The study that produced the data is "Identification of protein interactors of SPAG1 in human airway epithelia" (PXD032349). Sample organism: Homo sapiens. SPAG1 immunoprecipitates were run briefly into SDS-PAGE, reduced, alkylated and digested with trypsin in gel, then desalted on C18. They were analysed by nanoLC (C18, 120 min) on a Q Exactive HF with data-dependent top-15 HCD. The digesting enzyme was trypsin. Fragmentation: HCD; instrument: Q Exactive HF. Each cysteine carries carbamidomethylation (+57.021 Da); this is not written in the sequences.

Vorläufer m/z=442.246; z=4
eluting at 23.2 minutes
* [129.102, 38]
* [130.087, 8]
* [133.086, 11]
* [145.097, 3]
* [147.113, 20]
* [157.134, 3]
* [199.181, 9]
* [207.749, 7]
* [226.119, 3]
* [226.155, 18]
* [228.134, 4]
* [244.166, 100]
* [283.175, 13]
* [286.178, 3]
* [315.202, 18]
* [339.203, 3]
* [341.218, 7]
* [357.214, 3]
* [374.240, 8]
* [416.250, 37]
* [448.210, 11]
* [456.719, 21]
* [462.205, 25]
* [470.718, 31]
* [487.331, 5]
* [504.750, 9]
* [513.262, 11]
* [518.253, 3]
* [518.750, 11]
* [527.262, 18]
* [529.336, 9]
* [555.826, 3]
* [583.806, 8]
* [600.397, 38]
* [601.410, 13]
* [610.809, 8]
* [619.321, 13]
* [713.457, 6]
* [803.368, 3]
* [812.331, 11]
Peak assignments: 147.113: y1, 244.166: y2, 315.202: y3, 416.250: y4, 529.336: y5, 713.457: y7, 803.368: b7, 470.718: b8++, 527.262: b9++, 583.806: b10++, 619.321: b11++, 129.102: y1-H2O, 130.087: y1-NH3, 226.155: y2-H2O, 226.119: b2-H2O, 462.205: b8-NH3++, 518.253: b9-H2O++, 518.750: b9-NH3++, 610.809: b11-NH3++, 286.178: AIT internal, 357.214: AITA internal
Top candidate: KDKEACAHLLAITAPK - confident
Elemental formula: C77H132N22O23S
Calculated monoisotopic mass: 1764.9556 Da
Cleavages seen: 9 of 15
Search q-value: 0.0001
Taxon: Homo sapiens
Neutral mass: 1764.955 Da